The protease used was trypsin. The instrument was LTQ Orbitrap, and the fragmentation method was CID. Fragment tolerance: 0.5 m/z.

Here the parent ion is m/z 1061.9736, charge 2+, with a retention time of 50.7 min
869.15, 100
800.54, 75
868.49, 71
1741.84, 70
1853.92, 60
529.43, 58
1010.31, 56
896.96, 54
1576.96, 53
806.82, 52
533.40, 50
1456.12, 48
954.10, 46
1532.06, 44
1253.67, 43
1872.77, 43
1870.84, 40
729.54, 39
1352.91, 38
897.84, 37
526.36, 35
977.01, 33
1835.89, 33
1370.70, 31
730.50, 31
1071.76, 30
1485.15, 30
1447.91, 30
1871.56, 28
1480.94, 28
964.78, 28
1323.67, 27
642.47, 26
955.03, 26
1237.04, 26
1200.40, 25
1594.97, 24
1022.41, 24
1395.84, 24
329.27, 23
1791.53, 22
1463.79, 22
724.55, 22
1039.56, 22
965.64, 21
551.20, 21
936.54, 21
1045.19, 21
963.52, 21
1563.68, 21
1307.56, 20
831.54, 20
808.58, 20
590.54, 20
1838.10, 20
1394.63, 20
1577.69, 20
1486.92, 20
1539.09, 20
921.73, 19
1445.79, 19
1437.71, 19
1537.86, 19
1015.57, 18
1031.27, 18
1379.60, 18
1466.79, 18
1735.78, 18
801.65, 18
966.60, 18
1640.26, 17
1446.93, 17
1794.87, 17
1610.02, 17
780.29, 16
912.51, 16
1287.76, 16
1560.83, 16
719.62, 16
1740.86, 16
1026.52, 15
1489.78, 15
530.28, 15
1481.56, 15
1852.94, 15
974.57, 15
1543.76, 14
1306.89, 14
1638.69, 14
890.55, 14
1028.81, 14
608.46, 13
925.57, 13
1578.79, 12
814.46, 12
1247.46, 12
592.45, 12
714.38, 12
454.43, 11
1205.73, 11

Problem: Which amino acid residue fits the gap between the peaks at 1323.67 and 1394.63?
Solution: That is a gap of 70.96, so it matches alanine (A) (residue mass 71.04).

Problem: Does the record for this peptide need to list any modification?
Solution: Yes, the peptide carries carbamidomethylation on C10.

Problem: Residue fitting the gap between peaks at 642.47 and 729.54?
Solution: The interval measures 87.07 and matches serine (S), residue mass 87.03.

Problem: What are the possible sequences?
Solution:
  TDNGPTGEDC[Carbamidomethyl]LYASIYLPH, near certain, 99%

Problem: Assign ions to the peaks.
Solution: y4 at 529.43; y5 +I at 642.47; y6 +S at 729.54; y7 +A at 800.54; y8 +Y at 963.52; y12 at 1480.94; y13 +G at 1537.86; y14 +T at 1638.69; y15 +P at 1735.78; y15^2 at 868.49; y16^2 +G at 896.96; y17^2 +N at 954.10; b12 at 1323.67; b13 +A at 1394.63; b14 +S at 1481.56; b17 +IYL at 1870.84; b15-NH3 at 1577.69; b16-NH3 at 1740.86; b17-H2O at 1852.94; y4 isotope at 530.28; y7 isotope at 801.65; b15-NH3 isotope at 1578.79